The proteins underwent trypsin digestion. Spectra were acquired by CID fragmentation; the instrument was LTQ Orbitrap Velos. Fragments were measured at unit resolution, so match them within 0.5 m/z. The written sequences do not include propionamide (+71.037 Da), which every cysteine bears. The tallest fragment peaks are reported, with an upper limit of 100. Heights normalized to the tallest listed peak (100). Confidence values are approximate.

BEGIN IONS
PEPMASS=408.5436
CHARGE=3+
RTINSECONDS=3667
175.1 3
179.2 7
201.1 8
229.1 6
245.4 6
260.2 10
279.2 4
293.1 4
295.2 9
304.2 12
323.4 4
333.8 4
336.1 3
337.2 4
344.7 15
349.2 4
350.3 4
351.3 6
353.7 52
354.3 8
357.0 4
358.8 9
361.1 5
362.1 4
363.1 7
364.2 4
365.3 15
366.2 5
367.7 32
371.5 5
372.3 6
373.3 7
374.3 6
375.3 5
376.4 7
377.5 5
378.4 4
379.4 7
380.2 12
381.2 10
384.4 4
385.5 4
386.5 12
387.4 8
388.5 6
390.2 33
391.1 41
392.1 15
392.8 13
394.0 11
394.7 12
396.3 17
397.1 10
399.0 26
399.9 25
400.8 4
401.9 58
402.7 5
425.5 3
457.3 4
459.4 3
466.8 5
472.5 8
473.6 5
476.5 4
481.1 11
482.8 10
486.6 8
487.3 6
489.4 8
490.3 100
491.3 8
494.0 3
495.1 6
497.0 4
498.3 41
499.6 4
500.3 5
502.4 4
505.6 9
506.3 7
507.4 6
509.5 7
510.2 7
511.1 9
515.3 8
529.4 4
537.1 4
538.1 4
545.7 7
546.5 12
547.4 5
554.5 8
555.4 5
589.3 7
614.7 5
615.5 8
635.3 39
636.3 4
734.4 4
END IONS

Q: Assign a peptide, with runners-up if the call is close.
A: DLKDYVDDLK 0.99

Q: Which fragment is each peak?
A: y2 260.2, y4 490.3, y5 589.3, y5++ 295.2, y8++ 498.3, b2 229.1, b5 635.3, b6++ 367.7, b8++ 482.8, b6-H2O++ 358.8, a2 201.1, y4 iso1 491.3, b5 iso1 636.3

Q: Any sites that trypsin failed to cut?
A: Uncut after K3; total 1.

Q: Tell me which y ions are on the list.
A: y2, y4, y5 and y8.

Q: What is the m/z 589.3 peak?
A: m/z 589.3 represents y5, namely the last 5 residues (VDDLK), charge 1+.

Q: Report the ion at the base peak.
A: m/z 490.3 is y4: the last 4 residues (DDLK), charge 1+.